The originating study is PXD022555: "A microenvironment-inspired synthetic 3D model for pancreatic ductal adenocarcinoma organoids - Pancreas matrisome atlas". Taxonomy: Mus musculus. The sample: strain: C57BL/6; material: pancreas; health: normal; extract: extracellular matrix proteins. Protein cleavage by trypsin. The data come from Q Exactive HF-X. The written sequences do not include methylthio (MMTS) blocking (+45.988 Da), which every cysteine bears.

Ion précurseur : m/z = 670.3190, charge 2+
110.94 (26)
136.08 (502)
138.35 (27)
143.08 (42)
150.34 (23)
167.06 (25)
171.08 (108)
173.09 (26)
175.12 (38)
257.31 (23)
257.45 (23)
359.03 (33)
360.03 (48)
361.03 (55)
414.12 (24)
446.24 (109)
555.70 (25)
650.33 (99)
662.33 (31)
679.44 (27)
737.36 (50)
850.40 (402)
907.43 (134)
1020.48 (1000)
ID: VGYP(+15.99)GP(+15.99)SGFP(+15.99)GTR
Chance of being right: 75%
Precursor neutral mass: 1338.623 Da
Peak annotations: 175.12 = y1; 446.24 = y4; 650.33 = y6; 737.36 = y7; 850.40 = y8; 907.43 = y9; 1020.48 = y10; 143.08 = int. P(+15.99)G-CO; 171.08 = int. P(+15.99)G; 136.08 = imm(Y)